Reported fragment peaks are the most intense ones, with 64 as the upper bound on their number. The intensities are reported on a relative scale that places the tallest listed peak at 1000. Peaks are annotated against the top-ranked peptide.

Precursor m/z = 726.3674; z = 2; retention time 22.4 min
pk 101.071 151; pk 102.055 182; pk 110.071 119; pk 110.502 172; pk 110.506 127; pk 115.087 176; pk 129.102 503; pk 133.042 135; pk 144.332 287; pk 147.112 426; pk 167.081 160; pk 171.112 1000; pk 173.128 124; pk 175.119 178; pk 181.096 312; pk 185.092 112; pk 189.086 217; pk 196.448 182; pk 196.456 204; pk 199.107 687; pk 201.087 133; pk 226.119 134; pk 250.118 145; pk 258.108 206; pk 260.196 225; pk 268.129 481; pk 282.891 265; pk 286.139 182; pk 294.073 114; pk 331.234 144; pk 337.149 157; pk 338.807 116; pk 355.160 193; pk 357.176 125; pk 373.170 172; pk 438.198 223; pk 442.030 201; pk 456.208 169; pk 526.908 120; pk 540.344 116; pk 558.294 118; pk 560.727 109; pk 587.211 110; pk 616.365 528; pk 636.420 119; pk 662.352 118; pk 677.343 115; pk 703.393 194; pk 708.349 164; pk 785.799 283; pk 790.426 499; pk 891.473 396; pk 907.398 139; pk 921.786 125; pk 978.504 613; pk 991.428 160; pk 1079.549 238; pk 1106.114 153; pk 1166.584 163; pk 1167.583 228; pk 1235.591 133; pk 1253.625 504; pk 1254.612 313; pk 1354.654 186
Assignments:
mz,ion
129.102,y1-H2O
147.112,y1
167.081,internal SP-H2O
171.112,a2
181.096,b2-H2O
185.092,internal SP
189.086,internal TS
199.107,b2
260.196,y2
268.129,b3-H2O
286.139,b3
331.234,y3
355.160,b4-H2O
357.176,internal PSTA
373.170,b4
456.208,b5-H2O
616.365,y6
703.393,y7
790.426,y8
891.473,y9
978.504,y10
1079.549,y11
1166.584,y12
1167.583,y12 isotope
1235.591,y13-H2O
1253.625,y13
1354.654,y14
First choice: PTSSTSTSSPSTALK, 99%
PTMs: none
Elemental formula: C59H102N16O26
Error: +3.5 ppm
Order not fixed by the main ion series: P10-T12

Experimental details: This one is from Sparus aurata. Sample conditions: material: skin mucus; treatment: hypoxia. Digestion enzyme: trypsin. Recorded on Q Exactive.